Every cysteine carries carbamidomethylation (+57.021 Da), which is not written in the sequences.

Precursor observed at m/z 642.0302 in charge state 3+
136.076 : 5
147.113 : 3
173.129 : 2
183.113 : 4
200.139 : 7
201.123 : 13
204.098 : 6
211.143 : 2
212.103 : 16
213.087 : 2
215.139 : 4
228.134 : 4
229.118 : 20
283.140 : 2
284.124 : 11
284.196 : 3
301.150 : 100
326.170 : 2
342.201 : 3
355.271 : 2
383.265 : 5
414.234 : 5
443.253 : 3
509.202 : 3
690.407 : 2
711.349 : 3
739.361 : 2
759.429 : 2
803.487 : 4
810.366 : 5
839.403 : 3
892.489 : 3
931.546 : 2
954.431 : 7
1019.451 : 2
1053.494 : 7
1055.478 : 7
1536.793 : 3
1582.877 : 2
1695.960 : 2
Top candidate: LDIKEHSGLQLDTLTLK
Conf.: 90%
Theoretical neutral mass: 1923.0677 Da
Error: +0.6 ppm
Source protein: ZP domain-containing protein (NEMVEDRAFT_v1g204835, A7S0C8)
Protein positions: 80-96
Neutral mass: 1923.069 Da
Order not shown by the fragments: L1-D2, K4-L9, D12-L16
Assigned peaks: 147.113 y1, 690.407 y6, 803.487 y7, 931.546 y8, 1582.877 y14, 1695.960 y15, 229.118 b2, 342.201 b3, 201.123 a2

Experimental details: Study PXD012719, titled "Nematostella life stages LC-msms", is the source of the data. The sample was prepared from Nematostella vectensis. Protease: trypsin. Instrument: Q Exactive. Peaks come from MaxQuant's processed lists, in which most multiply charged fragments are given as 1+.